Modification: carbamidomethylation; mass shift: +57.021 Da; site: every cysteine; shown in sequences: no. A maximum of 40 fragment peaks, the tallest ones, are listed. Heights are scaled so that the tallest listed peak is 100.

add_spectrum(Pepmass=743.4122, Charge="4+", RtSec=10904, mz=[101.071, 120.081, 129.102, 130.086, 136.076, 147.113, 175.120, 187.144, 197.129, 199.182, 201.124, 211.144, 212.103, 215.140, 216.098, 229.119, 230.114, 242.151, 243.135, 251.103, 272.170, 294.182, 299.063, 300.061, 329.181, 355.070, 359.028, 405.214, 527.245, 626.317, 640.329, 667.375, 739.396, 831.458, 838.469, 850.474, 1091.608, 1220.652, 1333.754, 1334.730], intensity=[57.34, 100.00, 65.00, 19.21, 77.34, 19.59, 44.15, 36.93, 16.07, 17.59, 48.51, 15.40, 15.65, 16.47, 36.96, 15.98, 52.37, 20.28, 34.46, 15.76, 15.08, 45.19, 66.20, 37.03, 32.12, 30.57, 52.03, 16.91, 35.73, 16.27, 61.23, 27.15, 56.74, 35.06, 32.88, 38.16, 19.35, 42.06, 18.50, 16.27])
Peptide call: LPATQEVVTQLQSQILELQGELKEFK selected as M+1
Conf.: strong, 90%
Runners-up: n/a
Mods: none | Chemical formula: C133H221N33O43 | Intensity explained: 53% | Protein match: CDK5 regulatory subunit-associated protein 2 (CDK5RAP2, Q96SN8) | Observed mass: 2969.620 Da (M+1 peak) | Order not shown by the fragments: L1-P2, A3-E6, T9-Q12, S13-I15, L18-Q19, G20-E24
Fragment ions: 101.071 = Imm-Q | 120.081 = Imm-F | 129.102 = y_1-H2O | 130.086 = y_1-NH3 | 147.113 = y_1 | 211.144 = b_2 | 294.182 = y_2 | 329.181 = internal VTQ | 405.214 = y_3-H2O | 527.245 = internal PATQE | 626.317 = internal PATQEV | 640.329 = b_6 | 667.375 = y_11++ | 739.396 = b_7 | 831.458 = y_14++ | 838.469 = b_8 | 850.474 = y_7 | 1091.608 = y_9 | 1220.652 = y_10 | 1333.754 = y_11

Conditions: Derived from Homo sapiens. For digestion, trypsin was used. Dissociation method: HCD.